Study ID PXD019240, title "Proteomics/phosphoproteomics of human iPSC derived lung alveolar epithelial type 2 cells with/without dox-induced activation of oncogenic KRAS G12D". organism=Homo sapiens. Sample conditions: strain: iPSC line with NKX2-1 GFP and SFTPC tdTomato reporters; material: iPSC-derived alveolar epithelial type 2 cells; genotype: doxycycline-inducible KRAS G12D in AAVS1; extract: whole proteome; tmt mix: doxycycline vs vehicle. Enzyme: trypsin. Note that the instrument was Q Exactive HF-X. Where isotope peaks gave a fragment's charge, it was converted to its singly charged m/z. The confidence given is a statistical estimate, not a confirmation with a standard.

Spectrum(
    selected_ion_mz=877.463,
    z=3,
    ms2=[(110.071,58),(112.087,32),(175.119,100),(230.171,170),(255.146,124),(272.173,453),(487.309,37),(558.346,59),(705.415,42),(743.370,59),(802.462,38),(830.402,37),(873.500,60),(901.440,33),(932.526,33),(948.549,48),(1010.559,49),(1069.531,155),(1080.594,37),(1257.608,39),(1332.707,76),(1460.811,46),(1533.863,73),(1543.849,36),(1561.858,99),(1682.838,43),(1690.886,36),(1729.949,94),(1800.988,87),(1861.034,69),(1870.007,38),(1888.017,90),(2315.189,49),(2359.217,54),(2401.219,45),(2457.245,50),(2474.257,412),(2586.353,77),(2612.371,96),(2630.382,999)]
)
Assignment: [+229.1629]-SGLAFSRPSQLSTPAASPSASEPR, probability 99%
Modified residues: a TMT 6/10/11-plex tag on the N-terminus
Formula: C110[13C]4H185N32[15N]O38
Calculated mass: 2629.3663 Da
Matched intensity: 72%
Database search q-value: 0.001
Taxon: Homo sapiens
Neutral mass: 2629.367 Da
Residues the ladder does not order: S1-L3, S6-R7, P8-L11, P14-A15, P18-E22
Ions assigned:
2630.382	prec
272.173	y2
230.171	intact tag
1069.531	y11
255.146	y2-NH3
175.119	y1
1561.858	b13
1729.949	b15
1888.017	b17
1800.988	b16
1533.863	a13
558.346	b4
743.370	y7
2359.217	b22
948.549	b7
1460.811	b12
1682.838	y17
705.415	b5
1257.608	y13
1870.007	b17-H2O
487.309	b3
830.402	y8
1543.849	b13-H2O
901.440	y9
112.087	immonium R-NH3